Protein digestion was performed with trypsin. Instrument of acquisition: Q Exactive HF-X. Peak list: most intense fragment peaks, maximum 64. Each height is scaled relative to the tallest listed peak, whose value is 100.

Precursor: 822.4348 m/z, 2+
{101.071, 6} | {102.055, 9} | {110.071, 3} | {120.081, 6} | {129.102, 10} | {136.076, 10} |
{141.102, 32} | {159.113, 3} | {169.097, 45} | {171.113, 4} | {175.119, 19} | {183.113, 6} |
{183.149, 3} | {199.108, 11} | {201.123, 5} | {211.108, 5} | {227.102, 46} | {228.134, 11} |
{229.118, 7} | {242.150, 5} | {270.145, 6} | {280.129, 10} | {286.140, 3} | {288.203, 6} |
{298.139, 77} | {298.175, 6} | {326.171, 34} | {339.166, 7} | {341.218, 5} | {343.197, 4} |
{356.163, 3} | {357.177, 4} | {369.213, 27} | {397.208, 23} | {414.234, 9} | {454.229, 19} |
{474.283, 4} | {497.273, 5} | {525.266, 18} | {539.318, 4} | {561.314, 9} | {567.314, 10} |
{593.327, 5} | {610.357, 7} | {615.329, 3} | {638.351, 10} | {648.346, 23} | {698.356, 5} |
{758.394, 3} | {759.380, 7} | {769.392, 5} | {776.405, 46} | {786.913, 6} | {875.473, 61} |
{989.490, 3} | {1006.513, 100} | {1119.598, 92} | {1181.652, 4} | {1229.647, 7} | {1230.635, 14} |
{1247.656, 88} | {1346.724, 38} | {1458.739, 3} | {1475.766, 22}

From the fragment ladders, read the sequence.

Precursor at m/z 822.4348 and 2+, hence neutral mass 1642.855 Da.

y ladder, read from the C-terminal end, beginning with water plus a proton (19.018):
y1 175.119: +156.101 = R
y2 288.203: +113.084 = L/I
y3 474.283: +186.080 = W
y4 561.314: +87.031 = S
y5 648.346: +87.032 = S
y6 776.405: +128.059 = Q
y7 875.473: +99.068 = V
y8 1006.513: +131.040 = M
y9 1119.598: +113.085 = L/I
y10 1247.656: +128.058 = Q
y11 1346.724: +99.068 = V
y12 1475.766: +129.042 = E
Difference between MH+ and the last y ion: 168.10 = a gap that could be A + P

Reading from the N-terminal end, the b series starts at a proton (1.007):
b2 169.097: +168.090 = a gap that could be A + P
b3 298.139: +129.042 = E
b4 397.208: +99.069 = V
b5 525.266: +128.058 = Q
b6 638.351: +113.085 = L/I
b7 769.392: +131.041 = M

That gives (168.090 Da)EVQLMVQSSWLR; these steps do not settle the rest. Leu and Ile weigh the same, so both are written L.

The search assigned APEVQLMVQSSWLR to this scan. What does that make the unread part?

- AP: calculated 168.090, observed 168.090
The whole peptide comes to 1642.850 Da, against 1642.855 measured.

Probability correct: 0.99
Identified fragments: 101.071 (immonium Q), 102.055 (immonium E), 141.102 (a2), 169.097 (b2), 175.119 (y1), 199.108 (int PE-CO), 201.123 (int EV-CO), 211.108 (int EV-H2O), 227.102 (int PE), 228.134 (int VQ), 229.118 (int EV), 242.150 (int QL), 270.145 (a3), 280.129 (b3-H2O), 288.203 (y2), 298.139 (b3), 326.171 (int PEV), 339.166 (int EVQ-H2O), 341.218 (int VQL), 357.177 (int EVQ), 369.213 (a4), 397.208 (b4), 454.229 (int PEVQ), 474.283 (y3), 497.273 (a5), 525.266 (b5), 561.314 (y4), 567.314 (int PEVQL), 610.357 (a6), 615.329 (y10-H2O 2+), 638.351 (b6), 648.346 (y5), 698.356 (int PEVQLM), 758.394 (y6-H2O), 759.380 (y6-NH3), 769.392 (b7), 776.405 (y6), 786.913 (y13 2+), 875.473 (y7), 989.490 (y8-NH3), 1006.513 (y8), 1119.598 (y9), 1229.647 (y10-H2O), 1230.635 (y10-NH3), 1247.656 (y10), 1346.724 (y11), 1458.739 (y12-NH3), 1475.766 (y12)